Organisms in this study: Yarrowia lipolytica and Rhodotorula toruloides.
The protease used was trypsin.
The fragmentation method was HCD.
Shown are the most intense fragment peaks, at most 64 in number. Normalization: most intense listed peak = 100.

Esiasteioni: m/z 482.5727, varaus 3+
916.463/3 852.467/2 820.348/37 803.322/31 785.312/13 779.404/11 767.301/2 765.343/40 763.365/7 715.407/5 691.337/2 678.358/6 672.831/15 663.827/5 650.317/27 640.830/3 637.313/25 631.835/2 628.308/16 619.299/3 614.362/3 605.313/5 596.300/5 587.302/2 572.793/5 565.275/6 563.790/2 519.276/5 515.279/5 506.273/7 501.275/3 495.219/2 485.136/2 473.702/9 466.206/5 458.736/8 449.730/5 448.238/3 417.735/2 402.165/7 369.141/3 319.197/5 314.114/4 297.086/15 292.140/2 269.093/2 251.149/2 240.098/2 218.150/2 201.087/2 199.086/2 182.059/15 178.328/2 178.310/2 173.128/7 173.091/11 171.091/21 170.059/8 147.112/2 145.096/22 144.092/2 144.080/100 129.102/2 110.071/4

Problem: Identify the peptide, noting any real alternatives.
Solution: TAEDIHTLVGM[Oxidation]SR
Posterior probability: 99%

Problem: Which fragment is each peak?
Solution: 466.206 is y4; 565.275 is y5; 678.358 is y6; 779.404 is y7; 916.463 is y8; 458.736 is y8^2; 515.279 is y9^2; 572.793 is y10^2; 637.313 is y11^2; 672.831 is y12^2; 173.091 is b2; 501.275 is y5-CH4SO; 614.362 is y6-CH4SO; 715.407 is y7-CH4SO; 852.467 is y8-CH4SO; 449.730 is y8-H2O^2; 506.273 is y9-H2O^2; 563.790 is y10-H2O^2; 605.313 is y11-CH4SO^2; 628.308 is y11-H2O^2; 640.830 is y12-CH4SO^2; 663.827 is y12-H2O^2; 145.096 is a2; 495.219 is internal EDIH; 110.071 is imm. H

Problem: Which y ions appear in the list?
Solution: y4, y5, y6, y7, y8, y9, y10, y11 and y12.